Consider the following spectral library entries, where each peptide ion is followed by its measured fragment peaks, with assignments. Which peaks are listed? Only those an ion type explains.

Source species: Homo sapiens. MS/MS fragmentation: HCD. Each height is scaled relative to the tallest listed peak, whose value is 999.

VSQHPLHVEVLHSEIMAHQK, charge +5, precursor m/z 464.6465
101.072  93 = imm. Q; 110.072  999 = imm. H; 129.103  362 = y1-H2O; 130.087  141 = y1-NH3; 147.113  242 = y1; 159.113  105 = a2; 187.108  81 = b2; 257.161  77 = y2-H2O; 258.146  112 = y2-NH3; 275.172  72 = y2;
353.157  81 = internal-SQH; 412.232  84 = y3; 483.269  97 = y4; 514.272  78 = b9 2+; 540.768  75 = y9 2+; 614.309  144 = y5; 623.335  87 = y16 3+; 669.020  75 = y17 3+; 727.393  100 = y6; 943.468  113 = y8
Reliability: 0.99